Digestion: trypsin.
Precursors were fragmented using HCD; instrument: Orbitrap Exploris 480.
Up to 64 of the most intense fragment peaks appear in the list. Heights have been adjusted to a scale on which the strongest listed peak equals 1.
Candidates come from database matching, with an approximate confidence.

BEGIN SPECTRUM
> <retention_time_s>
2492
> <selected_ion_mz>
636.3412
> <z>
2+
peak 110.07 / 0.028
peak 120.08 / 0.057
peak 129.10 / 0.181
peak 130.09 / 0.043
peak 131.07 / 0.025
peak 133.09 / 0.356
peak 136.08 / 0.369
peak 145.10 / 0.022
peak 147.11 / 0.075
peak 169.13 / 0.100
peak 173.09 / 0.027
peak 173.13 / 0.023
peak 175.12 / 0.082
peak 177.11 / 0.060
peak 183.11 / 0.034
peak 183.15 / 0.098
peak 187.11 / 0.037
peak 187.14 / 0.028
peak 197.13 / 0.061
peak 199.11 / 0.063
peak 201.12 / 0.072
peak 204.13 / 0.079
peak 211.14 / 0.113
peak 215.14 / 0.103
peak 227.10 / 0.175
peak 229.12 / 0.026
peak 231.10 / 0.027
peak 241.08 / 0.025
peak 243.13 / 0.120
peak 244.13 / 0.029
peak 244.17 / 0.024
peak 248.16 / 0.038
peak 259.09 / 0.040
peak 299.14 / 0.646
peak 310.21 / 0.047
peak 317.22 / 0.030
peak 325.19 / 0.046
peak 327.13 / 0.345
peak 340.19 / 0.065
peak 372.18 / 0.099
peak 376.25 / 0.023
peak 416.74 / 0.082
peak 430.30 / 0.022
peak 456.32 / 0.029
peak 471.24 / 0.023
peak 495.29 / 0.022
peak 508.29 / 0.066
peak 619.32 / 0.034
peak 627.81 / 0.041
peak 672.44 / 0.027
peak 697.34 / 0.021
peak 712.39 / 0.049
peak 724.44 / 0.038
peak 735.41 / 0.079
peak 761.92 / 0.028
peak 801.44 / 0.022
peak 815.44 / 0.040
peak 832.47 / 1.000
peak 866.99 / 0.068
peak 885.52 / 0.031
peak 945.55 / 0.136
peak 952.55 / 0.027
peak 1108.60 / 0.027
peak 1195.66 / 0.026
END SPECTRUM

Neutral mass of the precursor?
The calculation (m/z − 1.00728) × 2 returns 1270.668 Da.

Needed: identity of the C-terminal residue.
Residue: arginine (R).

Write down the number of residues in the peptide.
Length: 10 residues.

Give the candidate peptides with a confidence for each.
YYIPVQGLYR
Estimated probability: 99%

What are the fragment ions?
175.12 [y(1) +R], 508.29 [y(4) +GLY], 735.41 [y(6) +VQ], 832.47 [y(7) +P], 416.74 [y(7) 2+], 945.55 [y(8) +I], 1108.60 [y(9) +Y], 327.13 [b(2) +YY], 619.32 [y(5)-NH3], 815.44 [y(7)-NH3], 299.14 [a(2)], 169.13 [internal PV-CO], 183.15 [internal IP-CO], 197.13 [internal PV], 211.14 [internal IP], 310.21 [internal IPV], 325.19 [internal PVQ], 495.29 [internal PVQGL], 136.08 [imm(Y)]

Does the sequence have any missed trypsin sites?
Zero.

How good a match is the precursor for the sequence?
The m/z should be 636.3428 in theory, so the error is -2.5 ppm.